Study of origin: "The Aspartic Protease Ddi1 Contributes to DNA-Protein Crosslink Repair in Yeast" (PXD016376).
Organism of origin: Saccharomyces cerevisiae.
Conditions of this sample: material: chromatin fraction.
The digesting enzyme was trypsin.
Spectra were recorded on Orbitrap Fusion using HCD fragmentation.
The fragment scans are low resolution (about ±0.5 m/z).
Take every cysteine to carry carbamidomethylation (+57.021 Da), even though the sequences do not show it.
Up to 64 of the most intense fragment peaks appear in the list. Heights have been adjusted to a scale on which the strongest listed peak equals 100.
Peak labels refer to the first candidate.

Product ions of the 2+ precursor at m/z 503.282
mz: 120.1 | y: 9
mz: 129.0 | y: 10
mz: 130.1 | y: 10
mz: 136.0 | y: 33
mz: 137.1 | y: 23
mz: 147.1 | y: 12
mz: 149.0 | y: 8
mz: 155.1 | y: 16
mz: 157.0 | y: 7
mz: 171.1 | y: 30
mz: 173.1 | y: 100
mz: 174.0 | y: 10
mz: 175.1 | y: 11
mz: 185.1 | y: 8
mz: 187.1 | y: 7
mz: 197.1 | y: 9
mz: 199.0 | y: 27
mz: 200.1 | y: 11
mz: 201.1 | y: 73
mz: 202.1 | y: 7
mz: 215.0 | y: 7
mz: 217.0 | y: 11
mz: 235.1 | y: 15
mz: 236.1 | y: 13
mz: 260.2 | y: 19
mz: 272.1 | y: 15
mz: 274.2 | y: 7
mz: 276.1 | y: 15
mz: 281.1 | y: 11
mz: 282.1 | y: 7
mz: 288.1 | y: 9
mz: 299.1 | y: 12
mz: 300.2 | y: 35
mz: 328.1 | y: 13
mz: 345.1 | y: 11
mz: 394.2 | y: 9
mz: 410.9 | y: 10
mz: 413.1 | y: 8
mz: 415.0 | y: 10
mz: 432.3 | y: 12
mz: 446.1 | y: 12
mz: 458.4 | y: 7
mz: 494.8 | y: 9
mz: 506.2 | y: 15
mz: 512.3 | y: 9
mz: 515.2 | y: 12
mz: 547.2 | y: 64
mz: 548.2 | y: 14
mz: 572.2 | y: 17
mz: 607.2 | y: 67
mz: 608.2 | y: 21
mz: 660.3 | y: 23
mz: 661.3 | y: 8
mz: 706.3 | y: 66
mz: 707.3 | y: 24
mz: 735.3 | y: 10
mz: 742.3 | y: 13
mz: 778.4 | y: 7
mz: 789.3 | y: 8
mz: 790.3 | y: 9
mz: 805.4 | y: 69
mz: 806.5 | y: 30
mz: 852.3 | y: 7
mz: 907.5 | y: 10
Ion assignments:
y1+ +R	175.1
y2+ +T	276.1
y4+ +TE	506.2
y5+ +T	607.2
y6+ +V	706.3
y7+ +V	805.4
b2+ +SI	201.1
b3+ +V	300.2
y1-H2O+	157.0
a2+	173.1
a3+	272.1
y5+ 13C	608.2
y6+ 13C	707.3
y7+ 13C	806.5
Best candidate: SIVVTTETR 0.99
Modifications: none | Molecular formula: C42H76N12O16 | Intensity explained: 46% | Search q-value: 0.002 | Taxon: Saccharomyces cerevisiae | Measured neutral mass: 1004.549 Da